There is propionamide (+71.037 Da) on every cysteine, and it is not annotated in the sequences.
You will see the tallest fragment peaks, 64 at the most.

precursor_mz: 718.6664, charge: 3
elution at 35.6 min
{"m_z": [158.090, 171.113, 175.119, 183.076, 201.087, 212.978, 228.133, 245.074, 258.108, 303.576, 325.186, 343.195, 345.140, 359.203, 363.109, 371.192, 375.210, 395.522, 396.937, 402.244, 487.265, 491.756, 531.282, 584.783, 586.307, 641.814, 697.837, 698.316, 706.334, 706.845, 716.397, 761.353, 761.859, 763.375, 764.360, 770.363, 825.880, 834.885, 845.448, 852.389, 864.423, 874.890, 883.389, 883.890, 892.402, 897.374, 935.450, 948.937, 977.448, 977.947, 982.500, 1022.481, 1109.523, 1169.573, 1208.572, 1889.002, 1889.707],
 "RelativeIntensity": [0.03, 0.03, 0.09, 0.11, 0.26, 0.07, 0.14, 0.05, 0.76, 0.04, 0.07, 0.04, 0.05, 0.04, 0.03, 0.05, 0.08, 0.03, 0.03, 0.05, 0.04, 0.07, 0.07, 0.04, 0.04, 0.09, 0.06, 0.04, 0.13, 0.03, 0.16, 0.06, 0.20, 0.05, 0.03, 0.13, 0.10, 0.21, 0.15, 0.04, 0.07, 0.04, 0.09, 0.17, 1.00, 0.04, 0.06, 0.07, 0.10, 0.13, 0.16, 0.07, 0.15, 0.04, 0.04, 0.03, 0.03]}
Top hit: [Formyl]-TAGIDEQENWHEGKENIR
Posterior probability: 90%
PTMs: formylation on the N-terminus; Chemical formula: C90H136N28O34; Monoisotopic mass: 2152.9774 Da; Precursor error: -0.0 ppm; From protein: Cytosol aminopeptidase (LAP3, P00727); Location: 105-122; Observed mass: 2152.977 Da; Order not fixed by the main ion series: T1-A2, G13-K14, N16-I17
Peak identities: 175.119: y1, 402.244: y3, 531.282: y4, 716.397: y6, 845.448: y7, 982.500: y8, 491.756: y8++, 584.783: y9++, 641.814: y10++, 706.334: y11++, 770.363: y12++, 834.885: y13++, 892.402: y14++, 948.937: y15++, 977.448: y16++, 201.087: b2, 258.108: b3, 371.192: b4, 158.090: y1-NH3, 697.837: y11-NH3++, 761.353: y12-H2O++, 761.859: y12-NH3++, 825.880: y13-H2O++, 883.389: y14-H2O++, 883.890: y14-NH3++, 183.076: b2-H2O, 343.195: a4, 171.113: internal-GI, 228.133: internal-NI, 245.074: internal-DE, 977.947: y16++ isotope

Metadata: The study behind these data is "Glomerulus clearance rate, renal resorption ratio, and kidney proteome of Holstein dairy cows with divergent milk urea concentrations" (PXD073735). The biological source of the sample is Bos taurus. Proteolysis was carried out with trypsin. The spectra were recorded on Q Exactive HF.